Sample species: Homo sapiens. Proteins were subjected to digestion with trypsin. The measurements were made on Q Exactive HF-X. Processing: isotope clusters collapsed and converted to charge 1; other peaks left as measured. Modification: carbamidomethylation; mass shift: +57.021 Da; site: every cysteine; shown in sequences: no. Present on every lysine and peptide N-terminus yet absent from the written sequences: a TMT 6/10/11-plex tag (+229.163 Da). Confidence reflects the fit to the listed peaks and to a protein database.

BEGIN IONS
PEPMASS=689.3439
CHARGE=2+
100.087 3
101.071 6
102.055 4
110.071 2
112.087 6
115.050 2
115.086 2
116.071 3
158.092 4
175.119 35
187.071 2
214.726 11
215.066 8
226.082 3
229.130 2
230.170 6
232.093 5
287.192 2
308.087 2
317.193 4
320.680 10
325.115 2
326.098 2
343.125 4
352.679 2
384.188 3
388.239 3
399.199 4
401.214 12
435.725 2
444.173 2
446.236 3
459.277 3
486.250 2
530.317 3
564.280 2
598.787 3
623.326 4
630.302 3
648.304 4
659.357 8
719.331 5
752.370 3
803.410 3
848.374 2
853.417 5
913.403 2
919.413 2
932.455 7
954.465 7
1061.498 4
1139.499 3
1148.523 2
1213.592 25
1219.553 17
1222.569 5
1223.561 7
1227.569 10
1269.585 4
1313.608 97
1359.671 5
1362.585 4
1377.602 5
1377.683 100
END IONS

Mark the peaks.
175.119: y1
317.193: y3
446.236: y4
719.331: y7
848.374: y8
919.413: y9
287.192: b1
388.239: b2
459.277: b3
530.317: b4
659.357: b5
803.410: b7
932.455: b8
1061.498: b9
158.092: y1-NH3
229.130: y2-NH3
1377.683: precursor
102.055: E immonium
112.087: R-NH3 immonium
230.170: cleaved tag

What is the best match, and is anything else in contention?
GTAAESGEEAAR
Posterior probability: 99%
Not ruled out: nothing close

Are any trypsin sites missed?
None were missed.